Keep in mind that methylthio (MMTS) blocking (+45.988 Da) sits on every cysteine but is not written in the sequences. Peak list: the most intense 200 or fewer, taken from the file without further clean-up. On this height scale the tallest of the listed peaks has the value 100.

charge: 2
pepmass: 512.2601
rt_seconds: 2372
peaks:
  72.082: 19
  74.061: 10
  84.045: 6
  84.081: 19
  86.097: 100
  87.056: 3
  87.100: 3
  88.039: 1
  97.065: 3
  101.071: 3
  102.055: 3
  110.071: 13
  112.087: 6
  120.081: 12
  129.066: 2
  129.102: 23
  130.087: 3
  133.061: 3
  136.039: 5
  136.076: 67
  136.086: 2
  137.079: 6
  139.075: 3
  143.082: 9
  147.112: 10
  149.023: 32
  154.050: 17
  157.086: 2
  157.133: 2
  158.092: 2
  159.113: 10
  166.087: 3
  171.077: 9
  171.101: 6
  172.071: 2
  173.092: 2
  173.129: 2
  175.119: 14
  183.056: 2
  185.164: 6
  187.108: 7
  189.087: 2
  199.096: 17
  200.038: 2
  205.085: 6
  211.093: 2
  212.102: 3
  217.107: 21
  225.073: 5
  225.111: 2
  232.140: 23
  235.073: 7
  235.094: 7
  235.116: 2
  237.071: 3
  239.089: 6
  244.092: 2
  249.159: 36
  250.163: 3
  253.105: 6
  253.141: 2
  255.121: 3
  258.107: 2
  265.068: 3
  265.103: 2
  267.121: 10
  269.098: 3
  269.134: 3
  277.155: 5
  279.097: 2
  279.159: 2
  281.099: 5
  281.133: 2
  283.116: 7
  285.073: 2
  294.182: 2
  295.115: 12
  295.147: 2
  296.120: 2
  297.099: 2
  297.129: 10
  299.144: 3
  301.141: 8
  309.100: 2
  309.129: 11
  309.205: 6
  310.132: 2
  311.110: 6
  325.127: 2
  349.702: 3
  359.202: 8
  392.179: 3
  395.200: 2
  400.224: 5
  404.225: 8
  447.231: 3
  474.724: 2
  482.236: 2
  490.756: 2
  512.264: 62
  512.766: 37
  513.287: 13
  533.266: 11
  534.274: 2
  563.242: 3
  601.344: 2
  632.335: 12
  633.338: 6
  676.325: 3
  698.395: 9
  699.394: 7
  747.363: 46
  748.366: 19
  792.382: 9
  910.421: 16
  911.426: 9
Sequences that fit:
1. IYDVEQTR	99%
PTMs: none
Theoretical neutral mass: 1022.5033 Da
Bonds covered: 6 of 7
Protein: Ras GTPase-activating-like protein IQGAP2 (IQGAP2, Q13576)
Organism: Homo sapiens
Neutral mass: 1022.506 Da
Stretches of unproven order: Q6-T7
Assignments: 72.082 imm. V, 74.061 imm. T, 84.045 imm. E-18, 86.097 imm. L/I, 87.100 imm. L/I+i, 88.039 imm. D, 101.071 imm. Q, 102.055 imm. E, 112.087 imm. R-17, 136.076 imm. Y, 137.079 imm. Y+i, 158.092 y1-17, 175.119 y1, 249.159 a2, 250.163 a2+i, 277.155 b2, 392.179 b3, 404.225 y3, 533.266 y4, 534.274 y4+i, 632.335 y5, 633.338 y5+i, 747.363 y6, 748.366 y6+i, 910.421 y7, 911.426 y7+i

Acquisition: The sample was taken from Homo sapiens. Sample details: strain: HEK293T; material: cells (anti-FLAG immunoprecipitate); treatment: empty vector control; time: 48 h after transfection; extract: glycine eluate, trypsin digest. Protease: trypsin. Fragmentation: HCD; instrument: Q Exactive.